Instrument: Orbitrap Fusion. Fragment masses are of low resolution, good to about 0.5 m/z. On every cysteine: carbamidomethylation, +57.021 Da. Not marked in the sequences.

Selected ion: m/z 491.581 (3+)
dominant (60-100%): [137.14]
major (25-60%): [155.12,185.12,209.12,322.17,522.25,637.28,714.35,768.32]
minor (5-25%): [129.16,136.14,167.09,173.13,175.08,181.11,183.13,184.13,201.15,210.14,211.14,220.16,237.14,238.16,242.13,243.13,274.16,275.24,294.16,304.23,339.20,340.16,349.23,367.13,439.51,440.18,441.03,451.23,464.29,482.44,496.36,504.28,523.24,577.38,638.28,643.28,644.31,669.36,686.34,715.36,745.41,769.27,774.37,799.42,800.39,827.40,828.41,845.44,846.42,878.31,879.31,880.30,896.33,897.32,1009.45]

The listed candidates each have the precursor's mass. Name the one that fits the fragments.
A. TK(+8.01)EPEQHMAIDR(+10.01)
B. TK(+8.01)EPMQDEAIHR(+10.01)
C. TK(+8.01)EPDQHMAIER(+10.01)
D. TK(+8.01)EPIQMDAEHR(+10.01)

TK(+8.01)EPIQMDAEHR(+10.01) (D). Series b and y, matched ions: 11 for A, 11 for B, 8 for C and 15 for D.

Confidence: almost certain
Marked peaks: [(185.12, "y1"), (322.17, "y2"), (451.23, "y3"), (522.25, "y4"), (637.28, "y5"), (768.32, "y6"), (896.33, "y7"), (1009.45, "y8"), (686.34, "y11 2+"), (238.16, "b2"), (367.13, "b3"), (464.29, "b4"), (577.38, "b5"), (167.09, "y1-H2O"), (304.23, "y2-H2O"), (504.28, "y4-H2O"), (878.31, "y7-H2O"), (879.31, "y7-NH3"), (496.36, "y8-H2O 2+"), (220.16, "b2-H2O"), (349.23, "b3-H2O"), (339.20, "a3"), (523.24, "y4 iso1"), (638.28, "y5 iso1"), (769.27, "y6 iso1"), (880.30, "y7-NH3 iso1"), (897.32, "y7 iso1")]